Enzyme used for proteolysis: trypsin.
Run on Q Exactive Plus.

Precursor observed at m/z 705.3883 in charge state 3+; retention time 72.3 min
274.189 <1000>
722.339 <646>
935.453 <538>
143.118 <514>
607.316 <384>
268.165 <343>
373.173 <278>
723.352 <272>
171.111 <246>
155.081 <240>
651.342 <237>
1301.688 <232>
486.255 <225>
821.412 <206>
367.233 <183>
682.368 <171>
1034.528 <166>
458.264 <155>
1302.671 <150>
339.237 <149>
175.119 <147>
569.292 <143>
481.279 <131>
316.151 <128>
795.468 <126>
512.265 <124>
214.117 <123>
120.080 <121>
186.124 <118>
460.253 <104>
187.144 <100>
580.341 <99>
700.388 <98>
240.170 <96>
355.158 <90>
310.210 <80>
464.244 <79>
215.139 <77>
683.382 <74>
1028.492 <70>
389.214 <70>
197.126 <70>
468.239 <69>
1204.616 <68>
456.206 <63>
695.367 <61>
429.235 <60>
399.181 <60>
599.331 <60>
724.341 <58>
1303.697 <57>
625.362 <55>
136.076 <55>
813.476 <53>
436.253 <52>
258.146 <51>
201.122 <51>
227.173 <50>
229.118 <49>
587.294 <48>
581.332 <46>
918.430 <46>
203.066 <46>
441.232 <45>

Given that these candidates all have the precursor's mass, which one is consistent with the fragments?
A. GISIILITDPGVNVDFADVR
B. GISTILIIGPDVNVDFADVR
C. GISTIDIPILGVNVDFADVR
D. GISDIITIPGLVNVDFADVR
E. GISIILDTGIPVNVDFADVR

Result: D, GISDIITIPGLVNVDFADVR.

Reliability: 99%
Marked peaks: 120.080 imm. F; 143.118 a2; 155.081 int PG; 171.111 b2; 175.119 y1; 186.124 int VN-CO; 187.144 int IT-CO; 197.126 int IT-H2O; 201.122 int IS; 203.066 int SD; 214.117 int VN; 215.139 int IT; 227.173 int II; 229.118 int DI; 258.146 b3; 268.165 int IPG; 274.189 y2; 316.151 int ISD; 355.158 b4-H2O; 367.233 int PGLV; 373.173 b4; 389.214 y3; 429.235 int ISDI; 458.264 a5; 460.253 y4; 468.239 y8^2; 481.279 int PGLVN; 486.255 b5; 580.341 int PGLVNV; 581.332 b6-H2O; 599.331 b6; 607.316 y5; 651.342 y12^2; 682.368 b7-H2O; 700.388 b7; 722.339 y6; 795.468 b8-H2O; 813.476 b8; 821.412 y7; 918.430 y8-NH3; 935.453 y8; 1034.528 y9; 1204.616 y11; 1301.688 y12